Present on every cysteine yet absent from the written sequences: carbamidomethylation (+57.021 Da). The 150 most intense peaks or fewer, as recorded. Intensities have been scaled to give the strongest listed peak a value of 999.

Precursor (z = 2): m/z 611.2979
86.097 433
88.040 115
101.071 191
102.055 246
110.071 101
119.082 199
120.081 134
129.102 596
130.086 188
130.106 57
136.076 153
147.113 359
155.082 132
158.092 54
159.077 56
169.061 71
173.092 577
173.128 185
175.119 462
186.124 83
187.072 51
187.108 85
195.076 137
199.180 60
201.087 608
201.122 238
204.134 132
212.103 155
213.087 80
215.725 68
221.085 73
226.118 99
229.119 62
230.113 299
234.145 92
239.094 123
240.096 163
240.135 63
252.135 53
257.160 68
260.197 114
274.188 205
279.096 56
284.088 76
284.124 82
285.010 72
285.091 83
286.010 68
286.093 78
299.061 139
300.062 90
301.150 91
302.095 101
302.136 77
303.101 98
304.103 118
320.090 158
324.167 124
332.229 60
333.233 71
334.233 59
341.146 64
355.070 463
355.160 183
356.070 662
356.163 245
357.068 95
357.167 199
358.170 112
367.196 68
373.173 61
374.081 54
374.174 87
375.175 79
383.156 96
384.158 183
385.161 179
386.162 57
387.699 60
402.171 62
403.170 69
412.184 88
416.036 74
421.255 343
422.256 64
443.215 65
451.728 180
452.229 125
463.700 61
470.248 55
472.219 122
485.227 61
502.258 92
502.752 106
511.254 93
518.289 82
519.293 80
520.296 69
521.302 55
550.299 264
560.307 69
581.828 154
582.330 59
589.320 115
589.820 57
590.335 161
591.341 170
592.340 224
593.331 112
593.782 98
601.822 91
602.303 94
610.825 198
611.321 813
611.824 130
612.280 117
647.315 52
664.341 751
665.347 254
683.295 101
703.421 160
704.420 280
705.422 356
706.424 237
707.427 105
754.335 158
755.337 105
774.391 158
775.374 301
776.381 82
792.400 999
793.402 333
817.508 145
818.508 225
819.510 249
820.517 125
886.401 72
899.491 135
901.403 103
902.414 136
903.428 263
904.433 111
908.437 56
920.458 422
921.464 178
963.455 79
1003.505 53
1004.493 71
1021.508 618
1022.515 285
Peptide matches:
- AETQQNEFVR (prob. 99%)
PTMs: none
Elemental formula: C51H80N16O19
Monoisotopic mass: 1220.5786 Da
Backbone bonds with an ion: 8 of 9
Protein match: FeS assembly protein SufB (sufB, D8DXH8)
Residues: 2-11
Assigned peaks:
| m/z | ion |
|---|---|
| 175.119 | y1 |
| 274.188 | y2 |
| 421.255 | y3 |
| 550.299 | y4 |
| 664.341 | y5 |
| 792.400 | y6 |
| 920.458 | y7 |
| 1021.508 | y8 |
| 511.254 | y8++ |
| 201.087 | b2 |
| 302.136 | b3 |
| 158.092 | y1-NH3 |
| 257.160 | y2-NH3 |
| 647.315 | y5-NH3 |
| 774.391 | y6-H2O |
| 775.374 | y6-NH3 |
| 387.699 | y6-H2O++ |
| 903.428 | y7-NH3 |
| 451.728 | y7-H2O++ |
| 1003.505 | y8-H2O |
| 284.124 | b3-H2O |
| 412.184 | b4-H2O |
| 173.092 | a2 |
| 358.170 | int(TQQ) |
| 101.071 | Imm-Q |
| 102.055 | Imm-E |
| 120.081 | Imm-F |
| 422.256 | y3 isotope |
| 452.229 | y7-H2O++ isotope |
| 665.347 | y5 isotope |
| 776.381 | y6-NH3 isotope |
| 793.402 | y6 isotope |
| 904.433 | y7-NH3 isotope |
| 921.464 | y7 isotope |
| 1022.515 | y8 isotope |

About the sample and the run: The sample was obtained from Segatella baroniae B14. Protein extraction, SDS-PAGE, in-gel tryptic digest, STAGE tips; nano-LC (C18, 110 min gradient) on Q Exactive HF-X, label-free quantification with MaxQuant. Recorded for this sample: strain: B14; material: cells; medium: M2-B. The digest was prepared with trypsin. For these spectra the fragmentation method was HCD.